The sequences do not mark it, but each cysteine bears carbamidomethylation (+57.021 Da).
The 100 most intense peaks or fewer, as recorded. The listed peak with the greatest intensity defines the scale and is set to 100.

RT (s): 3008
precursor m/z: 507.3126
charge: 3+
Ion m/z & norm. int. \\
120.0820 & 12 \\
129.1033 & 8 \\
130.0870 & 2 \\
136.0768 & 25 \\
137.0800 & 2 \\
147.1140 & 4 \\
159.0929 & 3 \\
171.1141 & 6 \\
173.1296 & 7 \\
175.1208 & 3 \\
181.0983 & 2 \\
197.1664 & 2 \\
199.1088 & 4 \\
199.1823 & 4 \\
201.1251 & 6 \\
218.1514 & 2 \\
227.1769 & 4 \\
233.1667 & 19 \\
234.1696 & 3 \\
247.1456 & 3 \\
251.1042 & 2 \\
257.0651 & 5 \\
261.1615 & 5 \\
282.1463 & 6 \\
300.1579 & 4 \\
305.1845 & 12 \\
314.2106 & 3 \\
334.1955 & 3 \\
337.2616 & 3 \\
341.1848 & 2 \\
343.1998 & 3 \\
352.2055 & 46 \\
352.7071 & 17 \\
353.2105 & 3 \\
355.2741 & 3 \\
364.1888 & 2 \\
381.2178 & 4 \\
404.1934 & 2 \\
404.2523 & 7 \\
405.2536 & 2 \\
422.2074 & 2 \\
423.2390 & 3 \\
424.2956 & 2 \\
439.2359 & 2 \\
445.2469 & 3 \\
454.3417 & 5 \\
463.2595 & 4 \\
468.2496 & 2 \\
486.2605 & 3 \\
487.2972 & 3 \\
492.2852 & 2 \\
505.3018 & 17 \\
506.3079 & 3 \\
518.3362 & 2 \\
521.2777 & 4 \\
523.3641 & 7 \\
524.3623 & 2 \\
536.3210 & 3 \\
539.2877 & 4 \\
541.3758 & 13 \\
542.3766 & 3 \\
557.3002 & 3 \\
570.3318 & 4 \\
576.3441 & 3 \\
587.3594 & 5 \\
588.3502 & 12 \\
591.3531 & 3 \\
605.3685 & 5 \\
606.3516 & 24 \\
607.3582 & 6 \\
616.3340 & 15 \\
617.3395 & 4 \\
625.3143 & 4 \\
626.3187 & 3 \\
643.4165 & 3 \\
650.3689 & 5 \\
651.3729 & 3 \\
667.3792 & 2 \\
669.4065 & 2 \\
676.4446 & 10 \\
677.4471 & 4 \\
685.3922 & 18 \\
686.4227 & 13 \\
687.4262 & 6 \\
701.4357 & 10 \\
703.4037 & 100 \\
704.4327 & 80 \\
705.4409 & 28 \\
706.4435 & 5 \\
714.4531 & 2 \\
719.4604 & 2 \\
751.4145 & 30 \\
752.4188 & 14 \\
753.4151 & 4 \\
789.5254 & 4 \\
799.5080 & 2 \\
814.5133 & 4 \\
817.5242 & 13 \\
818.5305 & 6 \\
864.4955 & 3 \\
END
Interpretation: KLLVSYLPTTVSAK (secure)
Mods: none | Error: +9.1 ppm | Intensity explained: 69% | From protein: Calcium-activated chloride channel regulator 2 (CLCA2, Q9UQC9) | Position in protein: 374-387 | Species: Homo sapiens | Precursor neutral mass: 1518.916 Da | Residues whose order the peaks leave open: K1-L3
Peak assignments:
y7 703.40
b6 704.43
y7^2 352.21
b6 M+1 705.44
Imm-Y 136.08
y6 606.35
y7-H2O 685.39
y7^2 M+1 352.71
y5 505.30
b7 817.52
b5 541.38
b6-H2O 686.42
y3 305.18
a6 676.44
y1-H2O 129.10
b5-H2O 523.36
y4 404.25
y6 M+1 607.36
b6-H2O M+1 687.43
y2-NH3 201.13
int PTT-H2O 282.15
int PT-CO 171.11
b7 M+1 818.53
b6 M+2 706.44
b4 454.34
int PT 199.11
int LL 227.18
int LVSY 463.26
a6 M+1 677.45
a7 789.53
int PTT 300.16
y1 147.11
int LL-CO 199.18
y7^2 M+2 353.21
y5 M+1 506.31
y7-H2O^2 343.20
b3 355.27
int PTTVS 486.26
b3-H2O 337.26
b5 M+1 542.38
int PTTVSA 557.30
Imm-Y M+1 137.08
int PT-H2O 181.10
int SY 251.10
b7-H2O 799.51
b5-H2O M+1 524.36
y4 M+1 405.25
int SYL 364.19
y1-NH3 130.09
y2 218.15

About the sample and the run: The sample is from Homo sapiens. The protease used was trypsin. Fragmentation was done with HCD.